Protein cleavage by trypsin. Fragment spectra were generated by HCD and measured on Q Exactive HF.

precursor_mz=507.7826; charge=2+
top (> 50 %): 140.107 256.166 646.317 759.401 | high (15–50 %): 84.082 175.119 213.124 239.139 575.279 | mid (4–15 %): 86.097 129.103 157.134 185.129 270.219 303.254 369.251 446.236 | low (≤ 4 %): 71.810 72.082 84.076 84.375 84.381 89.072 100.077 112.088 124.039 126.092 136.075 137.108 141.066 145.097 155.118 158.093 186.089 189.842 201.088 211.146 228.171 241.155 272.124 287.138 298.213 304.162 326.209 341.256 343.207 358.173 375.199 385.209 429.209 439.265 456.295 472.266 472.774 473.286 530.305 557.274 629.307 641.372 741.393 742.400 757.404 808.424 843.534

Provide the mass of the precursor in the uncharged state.
The expression (m/z − 1.00728) × 2 evaluates to 1013.551 Da.

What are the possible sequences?
  AK(prop)LAEAAER - probable, 90%

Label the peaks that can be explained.
759.401 is y7; 646.317 is y6; 256.166 is b2; 575.279 is y5; 175.119 is y1; 239.139 is b2-NH3; 446.236 is y4; 369.251 is b3; 86.097 is immonium L/I; 185.129 is internal LA; 270.219 is internal K(prop)L-CO; 157.134 is internal LA-CO; 375.199 is y3; 472.266 is y8^2+; 304.162 is y2; 201.088 is internal AE; 228.171 is a2; 112.088 is immonium R-NH3; 298.213 is internal K(prop)L; 158.093 is y1-NH3; 557.274 is y5-H2O; 741.393 is y7-H2O; 429.209 is y4-NH3; 358.173 is y3-NH3; 272.124 is internal AEA; 341.256 is a3; 287.138 is y2-NH3; 385.209 is internal LAEA

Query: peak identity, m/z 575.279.
m/z 575.279 is identified as y5, representing the last 5 residues (EAAER), charge 1+.

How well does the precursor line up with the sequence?
Using the theoretical m/z of 507.7826, one obtains an error of +0.1 ppm.

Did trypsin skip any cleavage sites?
None present.